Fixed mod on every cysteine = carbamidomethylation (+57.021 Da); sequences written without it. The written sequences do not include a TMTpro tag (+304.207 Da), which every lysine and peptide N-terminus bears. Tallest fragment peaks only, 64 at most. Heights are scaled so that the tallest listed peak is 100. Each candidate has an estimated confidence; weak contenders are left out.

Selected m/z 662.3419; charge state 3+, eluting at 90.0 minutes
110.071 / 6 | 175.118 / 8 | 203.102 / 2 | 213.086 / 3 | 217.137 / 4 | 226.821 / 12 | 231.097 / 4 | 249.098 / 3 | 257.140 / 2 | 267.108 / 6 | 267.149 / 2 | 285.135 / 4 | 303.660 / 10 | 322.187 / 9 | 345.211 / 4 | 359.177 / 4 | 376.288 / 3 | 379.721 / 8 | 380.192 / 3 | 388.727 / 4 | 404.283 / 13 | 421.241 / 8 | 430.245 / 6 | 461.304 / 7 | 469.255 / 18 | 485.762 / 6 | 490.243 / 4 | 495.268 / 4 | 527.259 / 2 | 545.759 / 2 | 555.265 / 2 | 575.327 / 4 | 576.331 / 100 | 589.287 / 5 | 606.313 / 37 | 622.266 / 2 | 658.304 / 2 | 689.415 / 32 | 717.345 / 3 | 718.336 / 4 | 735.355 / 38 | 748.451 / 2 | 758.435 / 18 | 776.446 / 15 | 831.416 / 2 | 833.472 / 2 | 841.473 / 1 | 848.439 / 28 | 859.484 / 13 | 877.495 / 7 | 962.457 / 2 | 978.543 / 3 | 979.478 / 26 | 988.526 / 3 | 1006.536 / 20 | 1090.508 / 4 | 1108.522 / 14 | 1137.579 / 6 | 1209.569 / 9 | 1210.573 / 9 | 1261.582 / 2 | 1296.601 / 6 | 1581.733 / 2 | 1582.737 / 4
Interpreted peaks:
* 175.118 = y1 +R
* 322.187 = y2 +F
* 469.255 = y3 +F
* 606.313 = y4 +H
* 303.660 = y4^2
* 735.355 = y5 +E
* 848.439 = y6 +I
* 979.478 = y7 +M
* 490.243 = y7^2
* 1108.522 = y8 +E
* 1209.569 = y9 +T
* 1296.601 = y10 +S
* 1581.733 = y13 +GDL
* 404.283 = b1 +V
* 461.304 = b2 +G
* 576.331 = b3 +D
* 689.415 = b4 +L
* 776.446 = b5 +S
* 877.495 = b6 +T
* 1006.536 = b7 +E
* 1137.579 = b8 +M
* 589.287 = y4-NH3
* 717.345 = y5-H2O
* 718.336 = y5-NH3
* 359.177 = y5-H2O^2
* 831.416 = y6-NH3
* 962.457 = y7-NH3
* 1090.508 = y8-H2O
* 545.759 = y8-H2O^2
* 758.435 = b5-H2O
* 859.484 = b6-H2O
* 988.526 = b7-H2O
* 376.288 = a1
* 748.451 = a5
* 978.543 = a7
* 203.102 = internal TE-CO
* 213.086 = internal TE-H2O
* 231.097 = internal TE
* 249.098 = internal EH-H2O
* 257.140 = internal HF-CO
* 267.108 = internal EH
* 285.135 = internal HF
* 380.192 = internal IEH
* 527.259 = internal IEHF
* 110.071 = imm H
* 1210.573 = y9 isotope
* 1582.737 = y13 isotope
Sequence: VGDLSTEMIEHFFR
Estimated confidence: very high
Also possible: none close
Mods: only the fixed ones | Theoretical neutral mass: 1984.0049 Da | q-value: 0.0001

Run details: The sample was digested using trypsin. Instrument: Orbitrap Fusion Lumos.